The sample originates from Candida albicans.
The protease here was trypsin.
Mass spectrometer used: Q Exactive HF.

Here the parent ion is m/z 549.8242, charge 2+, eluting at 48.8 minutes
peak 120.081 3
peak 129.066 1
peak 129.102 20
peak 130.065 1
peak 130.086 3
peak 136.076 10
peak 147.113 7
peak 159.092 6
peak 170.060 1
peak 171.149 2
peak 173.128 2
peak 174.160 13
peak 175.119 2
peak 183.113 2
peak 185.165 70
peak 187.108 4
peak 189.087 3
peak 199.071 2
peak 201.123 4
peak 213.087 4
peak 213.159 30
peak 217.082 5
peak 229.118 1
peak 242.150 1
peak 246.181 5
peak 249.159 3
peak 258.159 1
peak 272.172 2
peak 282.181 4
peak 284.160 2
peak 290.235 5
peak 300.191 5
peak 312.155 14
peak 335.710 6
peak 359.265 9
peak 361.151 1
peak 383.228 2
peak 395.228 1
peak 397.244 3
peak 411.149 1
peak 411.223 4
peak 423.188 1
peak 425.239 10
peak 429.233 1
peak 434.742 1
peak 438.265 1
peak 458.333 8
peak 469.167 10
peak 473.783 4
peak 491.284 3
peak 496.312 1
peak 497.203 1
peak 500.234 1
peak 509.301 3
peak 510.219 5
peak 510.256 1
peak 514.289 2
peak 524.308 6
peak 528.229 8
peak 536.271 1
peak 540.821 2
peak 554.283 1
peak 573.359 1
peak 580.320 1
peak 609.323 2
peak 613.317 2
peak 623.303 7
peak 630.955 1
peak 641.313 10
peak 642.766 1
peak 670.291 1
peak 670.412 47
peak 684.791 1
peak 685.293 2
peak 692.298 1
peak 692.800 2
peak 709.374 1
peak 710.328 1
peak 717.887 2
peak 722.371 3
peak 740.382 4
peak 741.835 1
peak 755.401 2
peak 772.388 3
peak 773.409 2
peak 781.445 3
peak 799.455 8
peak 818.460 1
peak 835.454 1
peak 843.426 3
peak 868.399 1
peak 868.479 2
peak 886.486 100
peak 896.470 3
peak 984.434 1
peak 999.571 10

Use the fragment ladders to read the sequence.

The precursor, m/z 549.8242 with charge state 2+, has neutral mass 1097.634 Da.

y series (read from the C-terminus; start 19.018, water plus a proton):
y1 147.113: +128.095 = K
y2 246.181: +99.068 = V
y3 359.265: +113.084 = L/I
y4 458.333: +99.068 = V
y5 573.359: +115.026 = D
y6 670.412: +97.053 = P
y7 799.455: +129.043 = E
y8 886.486: +87.031 = S
y9 999.571: +113.085 = L/I
Whole peptide (MH+) minus the last y ion: 99.07 = V

b series, N-terminal residue first, counted from a proton (1.007):
b2 213.159: +212.152 = a gap, perhaps L/I + V
b3 300.191: +87.032 = S
b4 429.233: +129.042 = E
b6 641.313: +212.080 = a gap, perhaps D + P
b7 740.382: +99.069 = V
Gap from the last b ion to MH+ - H2O: 340.25 = a gap, left open

Peptide: VLSEPDVIVK | calculated mass: 1097.633 Da. Caveat: nothing in these steps tells L from I.

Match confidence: 99%
Ion assignments: 886.486 -> y8; 185.165 -> a2; 670.412 -> y6; 213.159 -> b2; 129.102 -> y1-H2O; 312.155 -> internal PDV; 999.571 -> y9; 641.313 -> b6; 425.239 -> internal PDVI; 359.265 -> y3; 799.455 -> y7; 458.333 -> y4; 147.113 -> y1; 623.303 -> b6-H2O; 335.710 -> y6++; 524.308 -> internal PDVIV; 246.181 -> y2; 217.082 -> internal SE; 300.191 -> b3; 411.223 -> b4-H2O; 740.382 -> b7; 201.123 -> internal LS; 213.087 -> internal PD; 282.181 -> b3-H2O; 189.087 -> internal SE-CO; 491.284 -> y9-H2O++; 130.086 -> y1-NH3; 781.445 -> y7-H2O; 722.371 -> b7-H2O; 173.128 -> internal LS-CO; 868.479 -> y8-H2O; 613.317 -> a6; 540.821 -> prec-H2O++; 199.071 -> internal SE-H2O; 183.113 -> internal LS-H2O; 573.359 -> y5; 429.233 -> b4; 434.742 -> y8-H2O++; 835.454 -> b8-H2O